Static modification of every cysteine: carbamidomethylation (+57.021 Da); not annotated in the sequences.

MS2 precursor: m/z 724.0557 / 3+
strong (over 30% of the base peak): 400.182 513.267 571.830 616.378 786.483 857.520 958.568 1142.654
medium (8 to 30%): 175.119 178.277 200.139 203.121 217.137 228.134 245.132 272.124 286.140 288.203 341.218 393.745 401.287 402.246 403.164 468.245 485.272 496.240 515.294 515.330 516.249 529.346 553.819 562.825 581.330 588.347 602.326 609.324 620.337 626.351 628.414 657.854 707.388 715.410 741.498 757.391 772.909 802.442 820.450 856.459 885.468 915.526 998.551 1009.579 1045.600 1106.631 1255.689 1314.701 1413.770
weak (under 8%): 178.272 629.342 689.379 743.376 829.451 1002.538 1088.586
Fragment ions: 175.119 is y1 +R; 288.203 is y2 +L; 401.287 is y3 +L; 529.346 is y4 +Q; 616.378 is y5 +S; 786.483 is y6 +K[Acetyl]; 393.745 is y6^2; 857.520 is y7 +A; 958.568 is y8 +T; 1045.600 is y9 +S; 1142.654 is y10 +P; 571.830 is y10^2; 629.342 is y11^2 +D; 1314.701 is y12 +G; 657.854 is y12^2; 1413.770 is y13 +V; 707.388 is y13^2; 772.909 is y14^2 +M; 829.451 is y15^2 +L; 286.140 is b3 +GDI; 400.182 is b4 +N; 513.267 is b5 +I; 626.351 is b6 +L; 757.391 is b7 +M; 856.459 is b8 +V; 562.825 is y10-H2O^2; 620.337 is y11-H2O^2; 820.450 is y15-H2O^2; 496.240 is b5-NH3; 609.324 is b6-NH3; 485.272 is a5; 200.139 is int(IN-CO); 217.137 is int(LM-CO); 228.134 is int(IN); 245.132 is int(LM); 272.124 is int(VGD); 341.218 is int(INI); 403.164 is int(MVGD)
Sequences that fit:
  GDINILMVGDPSTAK[Acetyl]SQLLR, 0.90
Chemical formula: C93H160N26O31S
Monoisotopic mass: 2169.1464 Da
Precursor error: -0.5 ppm
Intensity explained: 73%
Bond coverage: 17 of 19
Protein's organism: Saccharomyces cerevisiae
Neutral mass: 2169.145 Da
Order taken from the database: G1-I3

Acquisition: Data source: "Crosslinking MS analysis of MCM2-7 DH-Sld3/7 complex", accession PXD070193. Origin (species): Saccharomyces cerevisiae. Sample details: run type: fraction series; material: purified MCM2-7 double hexamer-Sld3/Sld7 protein complex; treatment: BS3 crosslinking; dose: 5 mM BS3; extract: tryptic peptides, size exclusion enriched crosslinked peptides; fraction: SEC fraction 8. Proteins were subjected to digestion with trypsin. Instrument: Orbitrap Fusion Lumos.